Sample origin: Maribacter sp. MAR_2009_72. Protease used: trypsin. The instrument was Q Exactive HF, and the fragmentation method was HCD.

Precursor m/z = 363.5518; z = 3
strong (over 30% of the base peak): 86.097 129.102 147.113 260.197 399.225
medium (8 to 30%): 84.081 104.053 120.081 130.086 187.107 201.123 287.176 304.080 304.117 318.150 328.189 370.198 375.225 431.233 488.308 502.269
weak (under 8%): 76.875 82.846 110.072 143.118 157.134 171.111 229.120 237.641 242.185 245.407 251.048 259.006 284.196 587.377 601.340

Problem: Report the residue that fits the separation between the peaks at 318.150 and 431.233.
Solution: The interval measures 113.083 and matches leucine or isoleucine (L/I), residue mass 113.084.

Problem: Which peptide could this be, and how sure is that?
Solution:
* (ac)-M(ox)KIAVLDIK	90%
* M(ox)K(ac)IAVLDIK	5%

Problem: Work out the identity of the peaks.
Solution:
m/z 84.081: K-NH3 immonium
m/z 86.097: L/I immonium
m/z 104.053: M immonium
m/z 129.102: y1-H2O
m/z 130.086: y1-NH3
m/z 147.113: y1
m/z 201.123: LD-CO internal
m/z 229.120: LD internal
m/z 242.185: y2-H2O
m/z 260.197: y2
m/z 284.196: IAV internal
m/z 318.150: b2
m/z 328.189: VLD internal
m/z 375.225: y3
m/z 399.225: AVLD internal
m/z 431.233: b3
m/z 488.308: y4
m/z 502.269: b4
m/z 587.377: y5
m/z 601.340: b5